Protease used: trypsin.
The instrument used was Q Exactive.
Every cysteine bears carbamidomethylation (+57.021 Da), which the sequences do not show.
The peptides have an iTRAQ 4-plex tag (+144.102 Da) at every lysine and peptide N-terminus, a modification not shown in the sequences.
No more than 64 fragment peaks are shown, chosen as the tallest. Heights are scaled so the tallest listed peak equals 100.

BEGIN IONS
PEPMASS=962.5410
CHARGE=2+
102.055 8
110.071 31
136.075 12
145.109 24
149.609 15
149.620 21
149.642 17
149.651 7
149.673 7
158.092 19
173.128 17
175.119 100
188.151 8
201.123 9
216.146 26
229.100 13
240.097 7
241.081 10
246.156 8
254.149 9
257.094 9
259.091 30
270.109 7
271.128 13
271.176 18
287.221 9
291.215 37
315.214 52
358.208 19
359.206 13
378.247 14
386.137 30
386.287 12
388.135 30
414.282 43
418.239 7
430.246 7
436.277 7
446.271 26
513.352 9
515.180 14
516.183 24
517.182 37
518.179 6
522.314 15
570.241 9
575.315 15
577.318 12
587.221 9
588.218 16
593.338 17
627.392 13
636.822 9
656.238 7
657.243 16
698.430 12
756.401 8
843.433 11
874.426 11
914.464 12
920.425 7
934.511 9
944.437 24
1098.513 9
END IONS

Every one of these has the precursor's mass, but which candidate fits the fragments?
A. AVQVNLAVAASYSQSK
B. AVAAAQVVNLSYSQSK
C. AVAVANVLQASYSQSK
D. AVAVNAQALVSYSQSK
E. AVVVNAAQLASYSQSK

E
Matched b and y ions: 8 for A, 7 for B, 8 for C, 7 for D and 12 for E.

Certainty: 99%
Peak identities: 136.08 [imm. Y], 145.11 [tag ion], 188.15 [a1+], 216.15 [b1+], 287.22 [a2+], 291.22 [y1+], 315.21 [b2+], 378.25 [y2+], 386.29 [a3+], 414.28 [b3+], 513.35 [b4+], 593.34 [y4+], 627.39 [b5+], 698.43 [b6+], 756.40 [y5+], 843.43 [y6+], 914.46 [y7+]